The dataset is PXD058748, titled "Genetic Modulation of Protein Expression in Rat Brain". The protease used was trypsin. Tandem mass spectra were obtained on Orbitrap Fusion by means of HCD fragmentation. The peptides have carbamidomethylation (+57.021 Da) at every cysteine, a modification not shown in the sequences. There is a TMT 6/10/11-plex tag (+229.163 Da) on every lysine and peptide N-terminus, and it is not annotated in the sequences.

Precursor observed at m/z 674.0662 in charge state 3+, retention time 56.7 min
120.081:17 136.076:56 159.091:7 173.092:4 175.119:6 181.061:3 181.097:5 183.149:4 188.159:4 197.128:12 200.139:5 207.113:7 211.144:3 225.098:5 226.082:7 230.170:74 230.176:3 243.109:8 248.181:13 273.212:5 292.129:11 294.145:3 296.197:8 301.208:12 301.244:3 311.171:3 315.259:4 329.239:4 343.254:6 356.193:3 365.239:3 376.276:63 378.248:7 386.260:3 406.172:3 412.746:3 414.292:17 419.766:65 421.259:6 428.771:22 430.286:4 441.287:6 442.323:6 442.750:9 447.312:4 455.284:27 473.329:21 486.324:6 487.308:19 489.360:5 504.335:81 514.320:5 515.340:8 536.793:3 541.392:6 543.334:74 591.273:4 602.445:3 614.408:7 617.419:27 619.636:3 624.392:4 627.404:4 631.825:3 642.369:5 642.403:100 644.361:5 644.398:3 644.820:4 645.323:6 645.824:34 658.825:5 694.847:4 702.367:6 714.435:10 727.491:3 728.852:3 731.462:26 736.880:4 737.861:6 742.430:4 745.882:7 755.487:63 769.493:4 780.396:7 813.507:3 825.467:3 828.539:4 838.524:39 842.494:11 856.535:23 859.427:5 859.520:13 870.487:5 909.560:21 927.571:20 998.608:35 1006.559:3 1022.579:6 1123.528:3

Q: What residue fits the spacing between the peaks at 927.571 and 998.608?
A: The distance between the peaks is 71.037, which fits the residue mass of alanine (A), 71.037.

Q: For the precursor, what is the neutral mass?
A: 2019.177 Da. Working: subtract the proton mass 1.00728 from the m/z, then multiply by 3.

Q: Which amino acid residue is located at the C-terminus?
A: Lysine, i.e. K.

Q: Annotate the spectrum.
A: 376.276 y1 +K | 504.335 y2 +Q | 617.419 y3 +I | 731.462 y4 +N | 859.520 y5 +Q | 1022.579 y6 +Y | 301.208 b1 +A | 414.292 b2 +L | 543.334 b3 +E | 642.403 b4 +V | 755.487 b5 +L | 856.535 b6 +T | 927.571 b7 +A | 998.608 b8 +A | 486.324 y2-H2O | 487.308 y2-NH3 | 714.435 y4-NH3 | 842.494 y5-NH3 | 624.392 b4-H2O | 838.524 b6-H2O | 909.560 b7-H2O | 273.212 a1 | 515.340 a3 | 614.408 a4 | 727.491 a5 | 828.539 a6 | 173.092 internal TA | 243.109 internal QN | 292.129 internal YQ | 356.193 internal QNI | 406.172 internal YQN | 455.284 internal LEVL | 136.076 Y immonium | 230.170 whole tag

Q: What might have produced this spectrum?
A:
1) ALEVLTAAYQNIQK (confidence 0.99)